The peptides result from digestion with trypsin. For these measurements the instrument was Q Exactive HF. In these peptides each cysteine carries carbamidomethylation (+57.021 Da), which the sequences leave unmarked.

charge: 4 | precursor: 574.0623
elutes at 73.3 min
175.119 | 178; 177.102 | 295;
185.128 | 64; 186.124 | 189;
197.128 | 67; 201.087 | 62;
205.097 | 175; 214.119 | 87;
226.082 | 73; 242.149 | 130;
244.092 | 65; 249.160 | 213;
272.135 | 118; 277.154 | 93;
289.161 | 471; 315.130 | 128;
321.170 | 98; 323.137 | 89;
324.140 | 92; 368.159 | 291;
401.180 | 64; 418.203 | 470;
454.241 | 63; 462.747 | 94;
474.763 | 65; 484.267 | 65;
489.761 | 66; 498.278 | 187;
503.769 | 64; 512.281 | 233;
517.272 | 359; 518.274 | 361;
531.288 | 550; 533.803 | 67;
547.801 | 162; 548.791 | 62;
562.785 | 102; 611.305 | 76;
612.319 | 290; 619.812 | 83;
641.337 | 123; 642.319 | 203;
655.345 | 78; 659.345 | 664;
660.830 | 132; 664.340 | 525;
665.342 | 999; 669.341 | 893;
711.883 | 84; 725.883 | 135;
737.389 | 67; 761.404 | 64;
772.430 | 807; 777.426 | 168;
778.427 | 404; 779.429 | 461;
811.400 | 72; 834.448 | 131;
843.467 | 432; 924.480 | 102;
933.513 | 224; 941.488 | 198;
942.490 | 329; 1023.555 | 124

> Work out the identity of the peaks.
ion	m/z
b6-H2O	665.342
b12++	669.341
y6	772.430
y5	659.345
y4	531.288
y2	289.161
y3	418.203
y7	843.467
b9++	512.281
y5-NH3	642.319
y1	175.119
b10++	547.801
b13++	725.883
b12-NH3++	660.830
int. QL	242.149
int. DAQ	315.130
b9	1023.555
y5-H2O	641.337
y2-NH3	272.135
b8	924.480
y5-H2O++	321.170
b8++	462.747
int. EN-H2O	226.082
b7	811.400
int. EN	244.092
b9-NH3++	503.769
y3-NH3	401.180
b14++	761.404
int. IA	185.128
int. AE	201.087

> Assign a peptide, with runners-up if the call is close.
RPDKDAQLVAENIALQLENR
Chance of being right: 99%
Alternatives: nothing close
Likely also present: GFYLFVEGGR/2 at m/z 572.79, with b2 205.097, b3 368.159, y5 517.272, y6 664.340, y7 777.426